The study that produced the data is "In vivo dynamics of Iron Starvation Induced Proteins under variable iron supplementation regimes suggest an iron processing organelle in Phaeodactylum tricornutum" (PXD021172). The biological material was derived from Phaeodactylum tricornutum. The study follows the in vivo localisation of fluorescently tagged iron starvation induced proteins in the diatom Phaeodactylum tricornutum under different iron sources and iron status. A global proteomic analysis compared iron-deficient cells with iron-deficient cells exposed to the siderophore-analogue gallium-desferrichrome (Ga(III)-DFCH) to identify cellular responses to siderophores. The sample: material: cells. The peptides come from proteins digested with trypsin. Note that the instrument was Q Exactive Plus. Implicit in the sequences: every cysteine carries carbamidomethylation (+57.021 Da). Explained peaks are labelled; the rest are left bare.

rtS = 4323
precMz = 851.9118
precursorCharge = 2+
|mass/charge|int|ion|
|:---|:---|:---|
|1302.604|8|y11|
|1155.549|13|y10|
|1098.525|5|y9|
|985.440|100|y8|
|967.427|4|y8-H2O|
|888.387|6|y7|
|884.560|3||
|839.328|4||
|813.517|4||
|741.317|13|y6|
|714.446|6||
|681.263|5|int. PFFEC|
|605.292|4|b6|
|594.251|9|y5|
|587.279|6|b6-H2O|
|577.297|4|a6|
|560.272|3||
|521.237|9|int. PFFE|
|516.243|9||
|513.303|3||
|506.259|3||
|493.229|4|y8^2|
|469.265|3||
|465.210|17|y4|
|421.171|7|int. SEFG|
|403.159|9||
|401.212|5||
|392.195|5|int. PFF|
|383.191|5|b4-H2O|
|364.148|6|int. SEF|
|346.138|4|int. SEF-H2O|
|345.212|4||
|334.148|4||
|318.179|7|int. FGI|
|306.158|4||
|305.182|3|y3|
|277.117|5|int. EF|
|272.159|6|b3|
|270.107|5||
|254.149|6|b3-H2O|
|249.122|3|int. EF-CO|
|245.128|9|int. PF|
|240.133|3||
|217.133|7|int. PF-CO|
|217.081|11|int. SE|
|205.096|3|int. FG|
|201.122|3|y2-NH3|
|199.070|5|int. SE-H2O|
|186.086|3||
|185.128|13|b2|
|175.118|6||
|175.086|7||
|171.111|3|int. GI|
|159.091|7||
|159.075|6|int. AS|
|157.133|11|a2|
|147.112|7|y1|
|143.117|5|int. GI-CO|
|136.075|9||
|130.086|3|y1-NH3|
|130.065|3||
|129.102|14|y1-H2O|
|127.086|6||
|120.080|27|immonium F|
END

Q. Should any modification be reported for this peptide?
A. No reportable modification.

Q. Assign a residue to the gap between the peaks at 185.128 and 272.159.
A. Delta = 87.031; match: serine (S) (residue mass 87.032).

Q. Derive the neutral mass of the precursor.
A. M = (m/z − 1.00728) × 2 = 1701.809 Da.

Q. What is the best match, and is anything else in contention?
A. LASEFGIPFFECSAK
Assignment confidence: 99%

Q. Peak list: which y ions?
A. y1, y3, y4, y5, y6, y7, y8, y9, y10 and y11.

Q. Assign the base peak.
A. The peak at m/z 985.440 belongs to y8, i.e. the last 8 residues (PFFECSAK), charge 1+.

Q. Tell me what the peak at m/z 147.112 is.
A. You are looking at y1 at m/z 147.112, which corresponds to the last residue (K), charge 1+.

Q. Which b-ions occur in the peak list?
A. b2, b3 and b6.